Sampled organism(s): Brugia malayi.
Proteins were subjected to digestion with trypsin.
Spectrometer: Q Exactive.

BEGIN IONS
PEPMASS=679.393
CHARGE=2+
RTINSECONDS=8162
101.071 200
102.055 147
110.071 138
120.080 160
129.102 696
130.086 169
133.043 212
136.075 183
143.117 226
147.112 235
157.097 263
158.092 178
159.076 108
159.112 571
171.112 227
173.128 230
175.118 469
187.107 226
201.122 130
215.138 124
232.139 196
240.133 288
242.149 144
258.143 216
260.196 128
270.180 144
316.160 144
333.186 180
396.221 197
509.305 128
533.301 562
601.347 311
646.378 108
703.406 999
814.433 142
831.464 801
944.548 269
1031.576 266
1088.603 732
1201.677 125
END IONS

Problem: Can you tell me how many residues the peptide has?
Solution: Residue count: 14.

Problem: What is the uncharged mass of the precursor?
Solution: The m/z less the proton mass (1.00728), all multiplied by 2, is 1356.771 Da.

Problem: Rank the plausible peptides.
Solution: GVIGSIQGITVTGR
Chance of being right: 99%

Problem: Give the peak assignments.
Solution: y(1)+ 175.12, y(2)+ 232.14, y(3)+ 333.19, y(5)+ 533.30, y(7)+ 703.41, y(8)+ 831.46, y(9)+ 944.55, y(10)+ 1031.58, y(11)+ 1088.60, y(12)+ 1201.68, y(12)++ 601.35, b(2)+ 157.10, b(3)+ 270.18, y(1)-NH3+ 158.09, y(3)-NH3+ 316.16, y(8)-NH3+ 814.43, b(5)-H2O+ 396.22, b(6)-H2O+ 509.31, a(2)+ 129.10, internal IG-CO 143.12, internal TG 159.08, internal IG 171.11, internal SI-CO 173.13, internal SI 201.12, internal IT 215.14, internal IGS-H2O 240.13, internal IQ 242.15, internal IGS 258.14, immonium Q 101.07

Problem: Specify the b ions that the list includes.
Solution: b2 and b3.

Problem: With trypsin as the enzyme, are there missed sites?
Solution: The peptide contains none.

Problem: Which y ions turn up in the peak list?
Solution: y1, y2, y3, y5, y7, y8, y9, y10, y11 and y12.